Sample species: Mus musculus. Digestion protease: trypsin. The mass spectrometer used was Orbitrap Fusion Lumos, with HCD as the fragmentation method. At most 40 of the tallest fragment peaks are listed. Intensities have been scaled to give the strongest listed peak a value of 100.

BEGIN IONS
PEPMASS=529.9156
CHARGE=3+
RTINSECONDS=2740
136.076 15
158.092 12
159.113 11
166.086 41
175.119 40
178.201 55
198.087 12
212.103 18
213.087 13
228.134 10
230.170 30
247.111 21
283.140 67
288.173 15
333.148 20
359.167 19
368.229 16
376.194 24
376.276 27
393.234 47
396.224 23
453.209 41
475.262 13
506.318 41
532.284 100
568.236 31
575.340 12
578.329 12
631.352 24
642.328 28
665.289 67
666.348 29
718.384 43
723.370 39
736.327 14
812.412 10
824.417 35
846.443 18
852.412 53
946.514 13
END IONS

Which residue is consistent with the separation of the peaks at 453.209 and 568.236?
Gap 115.027: aspartate (D), residue mass 115.027.

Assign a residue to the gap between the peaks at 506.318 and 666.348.
Gap 160.030: cysteine (C) with carbamidomethylation, residue mass 160.031.

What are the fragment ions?
y(5) = 665.289; b(5) = 852.412; b(1) = 393.234; y(3) = 453.209; b(2) = 506.318; y(1) = 175.119; b(4) = 723.370; a(5) = 824.417; y(4) = 568.236; cleaved tag = 230.170; b(3) = 666.348; y(5)(2+) = 333.148; Y immonium = 136.076; y(6) = 736.327; y(1)-NH3 = 158.092

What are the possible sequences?
[TMT6plex]-YIC[Carbamidomethyl]GEAPDYDR - very high

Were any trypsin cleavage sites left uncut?
None present.

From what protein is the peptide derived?
Glutathione S-transferase Mu 5 (Gstm5, P48774), residues 36 to 46.

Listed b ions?
b1, b2, b3, b4 and b5.

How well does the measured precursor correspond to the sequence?
Referenced to the computed m/z of 529.9152, the error is +0.7 ppm.